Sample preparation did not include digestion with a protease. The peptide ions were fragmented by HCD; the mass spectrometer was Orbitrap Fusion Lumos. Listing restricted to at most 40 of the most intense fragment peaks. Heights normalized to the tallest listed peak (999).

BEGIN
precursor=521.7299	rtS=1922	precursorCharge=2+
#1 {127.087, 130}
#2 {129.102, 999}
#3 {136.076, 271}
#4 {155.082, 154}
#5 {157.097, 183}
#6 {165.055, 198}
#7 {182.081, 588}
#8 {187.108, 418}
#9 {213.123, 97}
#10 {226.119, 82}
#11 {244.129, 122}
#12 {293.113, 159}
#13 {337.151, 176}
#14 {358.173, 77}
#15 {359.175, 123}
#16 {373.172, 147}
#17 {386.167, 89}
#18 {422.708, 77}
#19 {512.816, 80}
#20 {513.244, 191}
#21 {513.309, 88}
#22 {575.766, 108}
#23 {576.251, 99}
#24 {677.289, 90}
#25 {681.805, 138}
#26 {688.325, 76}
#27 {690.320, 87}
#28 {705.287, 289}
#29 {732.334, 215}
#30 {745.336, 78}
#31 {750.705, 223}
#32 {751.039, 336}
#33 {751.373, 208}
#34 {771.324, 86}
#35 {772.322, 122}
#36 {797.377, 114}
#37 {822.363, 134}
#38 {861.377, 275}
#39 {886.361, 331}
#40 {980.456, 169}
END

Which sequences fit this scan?
GVNDKM[Oxidation]AEY
P(correct): 0.99
Not ruled out: n/a

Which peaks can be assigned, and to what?
129.10 → a2
136.08 → immonium Y
157.10 → b2
182.08 → y1
244.13 → internal-DK
293.11 → y2-H2O
358.17 → a4
386.17 → b4
732.33 → b7
772.32 → y6
797.38 → b8-CH4SO
822.36 → y7-CH4SO
861.38 → b8
886.36 → y7

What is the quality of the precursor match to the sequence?
Compared with the calculated m/z (521.7291), the error amounts to +1.5 ppm.

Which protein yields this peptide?
Golgi SNAP receptor complex member 1 (GOSR1, O95249), residues 83 to 91.

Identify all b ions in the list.
b2, b4, b7 and b8.